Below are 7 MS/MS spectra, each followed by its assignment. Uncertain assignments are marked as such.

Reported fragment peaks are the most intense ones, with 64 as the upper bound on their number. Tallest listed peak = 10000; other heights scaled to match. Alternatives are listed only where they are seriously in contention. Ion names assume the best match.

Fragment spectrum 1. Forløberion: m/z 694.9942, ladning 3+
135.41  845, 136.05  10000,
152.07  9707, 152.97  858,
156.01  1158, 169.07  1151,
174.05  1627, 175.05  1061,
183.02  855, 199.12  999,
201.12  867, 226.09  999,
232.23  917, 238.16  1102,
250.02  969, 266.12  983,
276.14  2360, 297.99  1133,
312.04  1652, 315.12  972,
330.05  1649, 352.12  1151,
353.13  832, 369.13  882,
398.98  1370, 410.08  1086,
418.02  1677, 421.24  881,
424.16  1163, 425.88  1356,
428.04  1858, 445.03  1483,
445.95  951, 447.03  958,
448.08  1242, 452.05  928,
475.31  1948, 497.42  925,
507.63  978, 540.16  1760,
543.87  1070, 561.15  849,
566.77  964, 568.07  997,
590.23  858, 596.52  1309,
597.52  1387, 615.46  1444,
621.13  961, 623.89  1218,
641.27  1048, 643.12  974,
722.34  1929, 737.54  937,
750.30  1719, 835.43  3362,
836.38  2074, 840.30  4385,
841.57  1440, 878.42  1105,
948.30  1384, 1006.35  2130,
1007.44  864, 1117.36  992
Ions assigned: y2 = 276.14, y5 = 621.13, y6 = 750.30, y7 = 878.42, y9 = 1006.35, b6 = 722.34, b7 = 835.43, b8-H3PO4^2 = 425.88, b10^2 or y10^2 = 568.07, b7 13C = 836.38, y9 13C = 1007.44
Proposed peptide: RTST[+79.9663]PVILEGAQEETDTR [55%] / RTS[+79.9663]TPVILEGAQEETDTR [30%] / RT[+79.9663]STPVILEGAQEETDTR [10%]
Localization is not certain.
Measured neutral mass: 2081.961 Da

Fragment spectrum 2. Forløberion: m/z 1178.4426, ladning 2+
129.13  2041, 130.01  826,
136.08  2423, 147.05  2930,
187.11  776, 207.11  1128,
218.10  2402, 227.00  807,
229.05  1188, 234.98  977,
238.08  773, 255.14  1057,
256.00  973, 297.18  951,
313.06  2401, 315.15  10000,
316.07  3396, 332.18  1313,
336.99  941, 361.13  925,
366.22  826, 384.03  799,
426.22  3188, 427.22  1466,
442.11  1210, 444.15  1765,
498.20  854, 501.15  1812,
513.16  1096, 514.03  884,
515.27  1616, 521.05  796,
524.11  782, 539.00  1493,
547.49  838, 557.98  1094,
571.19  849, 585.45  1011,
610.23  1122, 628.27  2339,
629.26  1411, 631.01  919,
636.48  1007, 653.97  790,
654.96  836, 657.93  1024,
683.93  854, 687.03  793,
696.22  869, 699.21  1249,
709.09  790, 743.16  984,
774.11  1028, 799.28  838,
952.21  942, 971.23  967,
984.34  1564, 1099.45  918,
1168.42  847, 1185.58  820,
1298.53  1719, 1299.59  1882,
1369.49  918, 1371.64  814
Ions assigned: y1 = 147.05, y2 = 218.10, y3 = 315.15, y4 = 444.15, y5 = 515.27, y6 = 628.27, b2 = 234.98, b7 = 774.11, y1-H2O = 129.13, y3-H2O = 297.18, y4-H2O = 426.22, y10-NH3 = 1099.45, y12-H3PO4 = 1298.53, b4-H3PO4 = 361.13, a2 = 207.11, y5-NH3 or b5-H2O = 498.20, b12 or y13-H3PO4 = 1369.49
Proposed peptide: YAGS[+79.9663]GEEDALS[+79.9663]EEDDLAEPAK [99%]
Theoretical neutral mass: 2354.8716 Da | Measured neutral mass: 2354.871 Da

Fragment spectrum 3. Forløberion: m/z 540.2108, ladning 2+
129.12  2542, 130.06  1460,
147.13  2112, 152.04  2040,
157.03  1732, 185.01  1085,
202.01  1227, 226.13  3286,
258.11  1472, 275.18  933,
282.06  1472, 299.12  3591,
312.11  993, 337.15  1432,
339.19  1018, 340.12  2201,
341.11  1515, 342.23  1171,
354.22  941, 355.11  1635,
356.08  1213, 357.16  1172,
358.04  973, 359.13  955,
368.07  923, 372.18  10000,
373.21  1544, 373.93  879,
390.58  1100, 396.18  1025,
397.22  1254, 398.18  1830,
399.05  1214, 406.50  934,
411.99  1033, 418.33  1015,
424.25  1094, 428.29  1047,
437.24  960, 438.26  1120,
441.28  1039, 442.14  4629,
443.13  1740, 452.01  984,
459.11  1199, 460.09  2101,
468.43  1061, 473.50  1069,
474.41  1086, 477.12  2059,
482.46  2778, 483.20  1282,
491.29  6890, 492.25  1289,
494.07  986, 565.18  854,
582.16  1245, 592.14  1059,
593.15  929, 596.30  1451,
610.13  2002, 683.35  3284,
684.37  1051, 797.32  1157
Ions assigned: y1 = 147.13, y2 = 275.18, y3 = 372.18, y5 = 596.30, y6 = 683.35, y7 = 797.32, b3 = 397.22, y1-H2O = 129.12, b2-H3PO4 = 185.01, b3-H3PO4 = 299.12, b6-H3PO4 = 610.13, y3-H2O or b7-H3PO4^2 = 354.22, prec-H3PO4^2 = 491.29, y3 13C = 373.21, y6 13C = 684.37
Proposed peptide: S[+79.9663]DNSSHPQK [99%]
Theoretical neutral mass: 1078.4081 Da | Measured neutral mass: 1078.407 Da

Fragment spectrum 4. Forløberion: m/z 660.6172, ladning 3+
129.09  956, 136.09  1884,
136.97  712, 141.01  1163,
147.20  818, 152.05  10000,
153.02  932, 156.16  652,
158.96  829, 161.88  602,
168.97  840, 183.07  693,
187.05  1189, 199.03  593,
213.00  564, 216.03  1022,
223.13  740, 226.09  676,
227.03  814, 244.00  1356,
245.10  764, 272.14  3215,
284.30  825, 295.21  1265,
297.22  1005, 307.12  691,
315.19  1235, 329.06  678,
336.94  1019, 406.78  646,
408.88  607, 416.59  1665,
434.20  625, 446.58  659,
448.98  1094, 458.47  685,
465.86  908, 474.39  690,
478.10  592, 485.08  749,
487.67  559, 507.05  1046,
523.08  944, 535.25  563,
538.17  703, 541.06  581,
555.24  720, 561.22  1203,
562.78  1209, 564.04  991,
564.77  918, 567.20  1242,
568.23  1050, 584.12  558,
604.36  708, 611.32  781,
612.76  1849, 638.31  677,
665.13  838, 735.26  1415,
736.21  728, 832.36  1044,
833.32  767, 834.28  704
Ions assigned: no assignments
Proposed peptide: no confident match
Measured neutral mass: 1978.830 Da

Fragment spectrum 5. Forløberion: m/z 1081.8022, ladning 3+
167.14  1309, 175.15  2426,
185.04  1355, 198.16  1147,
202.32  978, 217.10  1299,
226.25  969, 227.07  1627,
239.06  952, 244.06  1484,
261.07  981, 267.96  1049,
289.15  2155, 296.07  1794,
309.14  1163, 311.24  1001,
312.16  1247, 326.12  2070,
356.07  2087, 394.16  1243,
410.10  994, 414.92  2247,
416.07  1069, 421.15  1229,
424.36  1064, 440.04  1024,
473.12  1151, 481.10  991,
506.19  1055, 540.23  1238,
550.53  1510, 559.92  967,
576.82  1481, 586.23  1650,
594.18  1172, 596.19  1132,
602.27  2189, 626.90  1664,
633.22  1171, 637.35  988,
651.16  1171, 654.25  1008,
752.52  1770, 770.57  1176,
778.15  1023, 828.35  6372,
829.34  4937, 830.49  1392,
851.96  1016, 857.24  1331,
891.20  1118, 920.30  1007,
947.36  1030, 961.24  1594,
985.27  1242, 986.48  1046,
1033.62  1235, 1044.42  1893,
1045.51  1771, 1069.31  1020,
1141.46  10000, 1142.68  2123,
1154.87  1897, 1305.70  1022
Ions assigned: no assignments
Proposed peptide: unidentified
Measured neutral mass: 3242.385 Da

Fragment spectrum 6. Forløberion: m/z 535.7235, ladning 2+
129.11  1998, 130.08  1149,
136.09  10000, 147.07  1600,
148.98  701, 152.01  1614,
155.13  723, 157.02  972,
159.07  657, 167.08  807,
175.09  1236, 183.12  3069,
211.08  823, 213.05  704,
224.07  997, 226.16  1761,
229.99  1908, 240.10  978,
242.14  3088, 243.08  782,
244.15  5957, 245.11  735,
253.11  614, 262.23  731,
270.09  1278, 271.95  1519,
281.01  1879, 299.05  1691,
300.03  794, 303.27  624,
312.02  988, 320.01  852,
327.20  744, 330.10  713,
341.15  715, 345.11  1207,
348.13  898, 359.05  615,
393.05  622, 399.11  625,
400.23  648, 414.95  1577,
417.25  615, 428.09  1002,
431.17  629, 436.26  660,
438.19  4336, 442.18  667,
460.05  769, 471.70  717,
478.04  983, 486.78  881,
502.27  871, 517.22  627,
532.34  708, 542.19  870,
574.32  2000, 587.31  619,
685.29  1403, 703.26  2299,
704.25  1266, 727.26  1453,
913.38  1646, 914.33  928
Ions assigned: y1 = 147.07, y2 = 244.15, y3 = 345.11, y5 = 574.32, y6 = 703.26, y1-H2O = 129.11, y2-H2O = 226.16, y3-H2O = 327.20, y4-H2O = 442.18, y6-H2O = 685.29, b2-H3PO4 = 157.02, b3-H3PO4 = 270.09, b4-H3PO4 = 399.11, prec-H3PO4^2 = 486.78, y6 13C = 704.25
Proposed peptide: SS[+79.9663]LENDTPK [65%] / S[+79.9663]SLENDTPK [30%]
Localization is not certain.
Measured neutral mass: 1069.432 Da

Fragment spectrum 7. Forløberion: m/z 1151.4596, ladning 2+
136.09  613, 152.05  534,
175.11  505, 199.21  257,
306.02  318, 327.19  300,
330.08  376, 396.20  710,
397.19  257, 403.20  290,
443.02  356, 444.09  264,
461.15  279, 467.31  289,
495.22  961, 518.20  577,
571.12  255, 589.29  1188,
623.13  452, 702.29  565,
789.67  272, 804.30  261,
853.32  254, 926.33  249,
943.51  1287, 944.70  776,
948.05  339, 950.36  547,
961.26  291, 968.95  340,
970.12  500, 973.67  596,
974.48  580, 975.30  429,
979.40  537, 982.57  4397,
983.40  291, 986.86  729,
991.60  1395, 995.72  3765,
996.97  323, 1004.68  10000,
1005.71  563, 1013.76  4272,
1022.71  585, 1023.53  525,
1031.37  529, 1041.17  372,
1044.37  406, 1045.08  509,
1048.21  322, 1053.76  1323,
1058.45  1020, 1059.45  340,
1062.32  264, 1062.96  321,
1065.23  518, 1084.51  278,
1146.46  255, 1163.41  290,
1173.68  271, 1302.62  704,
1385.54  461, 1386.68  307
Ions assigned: y1 = 175.11, y4 = 461.15, y5 = 518.20, y6 = 589.29, y7 = 702.29, y9 = 943.51, y10 = 1058.45, y11 = 1173.68, y12 = 1302.62, y13-H3PO4 = 1385.54, b2-H2O = 306.02, b3-H3PO4 = 327.19, b8-H3PO4 = 1031.37, b9-H3PO4 = 1146.46, y9 13C = 944.70, y10 13C = 1059.45, y13-H3PO4 13C = 1386.68
Proposed peptide: S[+79.9663]RTS[+79.9663]VQT[+79.9663]EDDQLIAGQSAR [55%] / S[+79.9663]RT[+79.9663]S[+79.9663]VQTEDDQLIAGQSAR [20%] / SRT[+79.9663]S[+79.9663]VQT[+79.9663]EDDQLIAGQSAR [15%] / S[+79.9663]RT[+79.9663]SVQT[+79.9663]EDDQLIAGQSAR [10%]
Localization is not certain.
Measured neutral mass: 2300.905 Da

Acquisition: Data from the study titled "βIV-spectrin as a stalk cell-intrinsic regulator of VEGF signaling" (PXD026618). The biological material was derived from Mus musculus. Measured on Orbitrap Fusion Lumos. Fragment tolerance: 0.5 m/z.